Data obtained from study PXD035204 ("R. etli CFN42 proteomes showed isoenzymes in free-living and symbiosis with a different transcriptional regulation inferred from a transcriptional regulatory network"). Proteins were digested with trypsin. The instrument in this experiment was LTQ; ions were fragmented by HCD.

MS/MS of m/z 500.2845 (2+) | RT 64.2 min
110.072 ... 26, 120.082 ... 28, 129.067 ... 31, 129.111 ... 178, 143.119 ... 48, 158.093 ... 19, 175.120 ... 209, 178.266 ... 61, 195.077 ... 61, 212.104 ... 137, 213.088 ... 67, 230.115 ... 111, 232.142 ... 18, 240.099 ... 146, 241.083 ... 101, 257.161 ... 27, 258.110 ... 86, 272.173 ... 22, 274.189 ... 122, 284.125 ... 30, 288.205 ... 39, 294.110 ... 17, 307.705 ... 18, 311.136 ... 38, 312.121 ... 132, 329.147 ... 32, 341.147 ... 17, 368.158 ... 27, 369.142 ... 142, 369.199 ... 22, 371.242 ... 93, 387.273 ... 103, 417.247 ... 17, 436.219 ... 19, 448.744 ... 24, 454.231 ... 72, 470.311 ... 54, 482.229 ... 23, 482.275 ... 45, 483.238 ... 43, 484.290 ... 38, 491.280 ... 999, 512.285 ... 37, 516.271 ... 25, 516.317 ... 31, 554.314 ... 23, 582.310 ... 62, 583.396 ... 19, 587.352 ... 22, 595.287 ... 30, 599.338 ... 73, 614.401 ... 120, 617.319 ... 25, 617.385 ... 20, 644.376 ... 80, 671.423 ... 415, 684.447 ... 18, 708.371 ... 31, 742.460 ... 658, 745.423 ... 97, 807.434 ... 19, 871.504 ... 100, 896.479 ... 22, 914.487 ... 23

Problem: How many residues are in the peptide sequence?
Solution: It has 9 residues.

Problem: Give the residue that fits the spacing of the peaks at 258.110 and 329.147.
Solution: The step is 71.037; alanine (A) has residue mass 71.037 and matches it.

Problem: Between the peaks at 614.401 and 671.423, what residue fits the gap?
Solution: Measured gap 57.022 versus residue mass 57.021: a match to glycine (G).

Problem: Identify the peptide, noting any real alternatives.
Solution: QEAGINIVR
Conf.: 0.99

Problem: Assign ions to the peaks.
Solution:
175.120	y1
274.189	y2
387.273	y3
614.401	y5
307.705	y5 2+
671.423	y6
742.460	y7
871.504	y8
258.110	b2
329.147	b3
158.093	y1-NH3
257.161	y2-NH3
484.290	y4-NH3
240.099	b2-H2O
241.083	b2-NH3
311.136	b3-H2O
312.121	b3-NH3
368.158	b4-H2O
369.142	b4-NH3
482.229	b5-NH3
595.287	b6-H2O
708.371	b7-H2O
807.434	b8-H2O
230.115	a2
491.280	p-H2O 2+
129.067	int(AG)

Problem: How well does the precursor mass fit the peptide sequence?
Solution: The theoretical m/z is 500.2827, which gives an error of +3.6 ppm.

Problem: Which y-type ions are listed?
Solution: y1, y2, y3, y5, y6, y7 and y8.